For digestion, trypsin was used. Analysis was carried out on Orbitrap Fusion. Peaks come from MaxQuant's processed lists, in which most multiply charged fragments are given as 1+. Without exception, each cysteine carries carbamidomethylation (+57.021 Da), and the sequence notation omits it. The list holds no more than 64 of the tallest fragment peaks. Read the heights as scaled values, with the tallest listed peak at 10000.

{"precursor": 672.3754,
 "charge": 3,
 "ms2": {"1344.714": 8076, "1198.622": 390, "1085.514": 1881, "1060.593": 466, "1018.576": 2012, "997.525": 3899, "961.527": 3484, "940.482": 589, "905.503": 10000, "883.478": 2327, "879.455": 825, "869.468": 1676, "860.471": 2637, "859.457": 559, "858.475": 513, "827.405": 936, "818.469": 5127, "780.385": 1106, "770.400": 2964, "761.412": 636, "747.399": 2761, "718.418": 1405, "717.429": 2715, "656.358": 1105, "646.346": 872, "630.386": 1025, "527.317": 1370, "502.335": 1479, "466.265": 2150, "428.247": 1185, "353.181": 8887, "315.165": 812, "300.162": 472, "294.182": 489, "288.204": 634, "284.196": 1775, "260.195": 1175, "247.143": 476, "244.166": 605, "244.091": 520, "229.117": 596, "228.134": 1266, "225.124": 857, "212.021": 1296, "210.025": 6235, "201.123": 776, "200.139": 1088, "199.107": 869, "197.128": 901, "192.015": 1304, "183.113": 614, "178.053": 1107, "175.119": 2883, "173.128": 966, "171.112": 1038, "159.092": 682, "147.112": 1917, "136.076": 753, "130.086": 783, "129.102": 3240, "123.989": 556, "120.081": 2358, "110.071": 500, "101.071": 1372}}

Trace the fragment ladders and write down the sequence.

The precursor ion (m/z 672.3754, charge 3+) has a neutral mass of 2014.104 Da.

y ladder from the C-terminus, baseline water + proton = 19.018:
y1 175.119: +156.101 = R
y2 288.204: +113.085 = L/I
y4 502.335: +214.131 = perhaps L/I + T (order unknown)
y5 630.386: +128.051 = Q
y6 717.429: +87.043 = S
y7 818.469: +101.040 = T
y8 905.503: +87.034 = S
y9 1018.576: +113.073 = L/I
From the last y ion to the whole peptide (MH+): 996.54 = an open gap

b series, N-terminal end first, starting from the mass of a proton (1.007):
b2 200.139: +199.132 = perhaps A + K (order unknown)
b3 315.165: +115.026 = D
b4 428.247: +113.082 = L/I
b5 527.317: +99.070 = V
b6 656.358: +129.041 = E
b7 770.400: +114.042 = N
b8 883.478: +113.078 = L/I
b9 997.525: +114.047 = N

Sequence with mass gaps: (199.132 Da)DLVENLNLSTSQ(214.131 Da)LR. L stands for leucine or isoleucine, which have the same mass.

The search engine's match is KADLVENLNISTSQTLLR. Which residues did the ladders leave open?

KA weighs 199.132, for the gap of 199.132.
TL weighs 214.132, for the gap of 214.131.
Whole peptide: calculated 2014.106 Da, measured 2014.104.

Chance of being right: 99%
Peak identities: 101.07 [immonium Q], 175.12 [y1+], 183.11 [b2-NH3+], 200.14 [b2+], 288.20 [y2+], 315.17 [b3+], 428.25 [b4+], 502.34 [y4+], 527.32 [b5+], 630.39 [y5+], 656.36 [b6+], 717.43 [y6+], 770.40 [b7+], 818.47 [y7+], 883.48 [b8+], 905.50 [y8+], 997.53 [b9+], 1018.58 [y9+]